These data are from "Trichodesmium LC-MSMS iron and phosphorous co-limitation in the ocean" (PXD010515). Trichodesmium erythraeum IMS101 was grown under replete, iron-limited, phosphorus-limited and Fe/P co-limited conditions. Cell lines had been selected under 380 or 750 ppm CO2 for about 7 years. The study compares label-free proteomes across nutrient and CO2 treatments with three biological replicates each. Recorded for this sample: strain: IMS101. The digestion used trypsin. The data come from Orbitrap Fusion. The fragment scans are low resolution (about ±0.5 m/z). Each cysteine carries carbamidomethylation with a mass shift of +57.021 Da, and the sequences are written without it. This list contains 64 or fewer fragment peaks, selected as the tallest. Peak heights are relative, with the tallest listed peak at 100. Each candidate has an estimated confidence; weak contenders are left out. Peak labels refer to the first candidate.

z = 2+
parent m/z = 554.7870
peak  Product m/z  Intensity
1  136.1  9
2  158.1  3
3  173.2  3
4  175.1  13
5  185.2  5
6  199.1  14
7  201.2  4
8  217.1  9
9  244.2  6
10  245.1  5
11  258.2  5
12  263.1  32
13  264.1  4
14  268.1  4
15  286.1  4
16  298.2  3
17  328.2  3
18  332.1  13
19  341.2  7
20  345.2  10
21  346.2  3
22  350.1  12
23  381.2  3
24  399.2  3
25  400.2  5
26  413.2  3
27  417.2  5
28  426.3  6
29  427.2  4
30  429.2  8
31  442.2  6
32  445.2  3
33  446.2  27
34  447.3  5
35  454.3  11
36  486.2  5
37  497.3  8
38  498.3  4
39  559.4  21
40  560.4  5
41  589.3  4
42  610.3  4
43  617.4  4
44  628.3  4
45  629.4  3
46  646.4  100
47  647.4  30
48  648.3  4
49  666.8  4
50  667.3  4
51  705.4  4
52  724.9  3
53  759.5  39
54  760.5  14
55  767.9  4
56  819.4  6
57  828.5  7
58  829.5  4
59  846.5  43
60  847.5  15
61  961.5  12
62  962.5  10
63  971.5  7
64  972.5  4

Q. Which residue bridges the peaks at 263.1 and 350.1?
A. Here the gap is 87.0, a match for serine (S) with its residue mass of 87.0.

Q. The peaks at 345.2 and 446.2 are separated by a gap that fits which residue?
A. It works out to 101.0, which fits threonine (T) (residue mass 101.0).

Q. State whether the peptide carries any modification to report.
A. Yes, it has oxidation on M1.

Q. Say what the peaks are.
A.
175.1  y1
345.2  y3
446.2  y4
559.4  y5
646.4  y6
759.5  y7
846.5  y8
961.5  y9
263.1  b2
350.1  b3
158.1  y1-NH3
328.2  y3-NH3
429.2  y4-NH3
628.3  y6-H2O
828.5  y8-H2O
332.1  b3-H2O
445.2  b4-H2O
447.3  y4 13C
560.4  y5 13C
647.4  y6 13C
760.5  y7 13C
847.5  y8 13C

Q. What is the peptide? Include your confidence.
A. M(+15.99)DSISITGIR
ID confidence: 99%

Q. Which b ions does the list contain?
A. b2 and b3.

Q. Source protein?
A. 7,8-dihydroneopterin aldolase (Tery_0687, Q118F0), residues 1 to 10.